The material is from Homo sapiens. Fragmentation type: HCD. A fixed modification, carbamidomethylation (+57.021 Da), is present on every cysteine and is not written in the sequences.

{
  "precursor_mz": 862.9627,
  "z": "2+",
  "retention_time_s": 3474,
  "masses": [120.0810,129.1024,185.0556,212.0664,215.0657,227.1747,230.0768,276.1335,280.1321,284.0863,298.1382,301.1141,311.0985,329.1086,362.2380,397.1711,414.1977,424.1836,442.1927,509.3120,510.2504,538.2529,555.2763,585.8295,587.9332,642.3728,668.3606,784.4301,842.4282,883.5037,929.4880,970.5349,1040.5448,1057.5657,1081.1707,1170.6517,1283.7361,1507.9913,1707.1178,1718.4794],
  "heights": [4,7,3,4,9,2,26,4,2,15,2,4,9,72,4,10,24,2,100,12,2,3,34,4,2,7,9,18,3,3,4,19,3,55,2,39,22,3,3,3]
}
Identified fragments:
442.1927 b4
329.1086 b3
1057.5657 y9
1170.6517 y10
555.2763 b5
230.0768 int. DN
414.1977 a4
1283.7361 y11
970.5349 y8
784.4301 y6
509.3120 y4
311.0985 b3-H2O
215.0657 b2
668.3606 b6
129.1024 y1-H2O
642.3728 y11(2+)
276.1335 int. FQ
585.8295 y10(2+)
301.1141 a3
120.0810 immonium F
362.2380 y3
883.5037 y7
1040.5448 y9-NH3
842.4282 b8
538.2529 b5-NH3
424.1836 b4-H2O
227.1747 int. LL
Interpretation: (ac)-GDNLLLSSVFQFSKK
Estimated probability: 99%
Mods: acetylation on the N-terminus
Calculated mass: 1723.9145 Da
Precursor error: -2.1 ppm
Matched intensity: 90%
Observed mass: 1723.911 Da
Order not shown by the fragments: G1-D2, F10-Q11, S13-K15